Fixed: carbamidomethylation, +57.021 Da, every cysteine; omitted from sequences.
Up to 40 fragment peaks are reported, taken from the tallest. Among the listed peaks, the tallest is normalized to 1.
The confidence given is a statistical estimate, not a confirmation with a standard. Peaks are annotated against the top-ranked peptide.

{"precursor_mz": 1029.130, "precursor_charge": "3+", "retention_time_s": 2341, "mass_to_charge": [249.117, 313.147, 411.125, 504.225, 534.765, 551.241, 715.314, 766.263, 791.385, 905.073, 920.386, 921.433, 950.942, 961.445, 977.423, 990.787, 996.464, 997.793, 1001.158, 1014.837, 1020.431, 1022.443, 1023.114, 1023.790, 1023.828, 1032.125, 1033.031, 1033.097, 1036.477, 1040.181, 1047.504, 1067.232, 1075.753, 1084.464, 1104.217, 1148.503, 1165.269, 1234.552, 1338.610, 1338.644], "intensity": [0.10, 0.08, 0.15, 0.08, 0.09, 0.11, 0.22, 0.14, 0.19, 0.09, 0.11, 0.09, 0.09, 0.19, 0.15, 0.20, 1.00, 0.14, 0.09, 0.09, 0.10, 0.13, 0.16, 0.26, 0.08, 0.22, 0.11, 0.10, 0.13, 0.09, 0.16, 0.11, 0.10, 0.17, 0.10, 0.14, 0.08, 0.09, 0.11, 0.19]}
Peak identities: b3-H3PO4 = 313.147, b3 = 411.125, b6 = 766.263, y6 = 791.385, y16 2+ = 961.445, p-H3PO4 3+ = 996.464, p-H2O 3+ = 1023.114, y8 = 1047.504
Best hit: KS(+79.97)DPEELREPQQSFSEAQQQLCNTR - 0.55
Precursor neutral mass: 3084.368 Da

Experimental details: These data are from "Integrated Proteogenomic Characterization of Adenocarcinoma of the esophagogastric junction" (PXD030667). Sample source (organism): Homo sapiens. The protease used was trypsin. MS instrument: autoflex.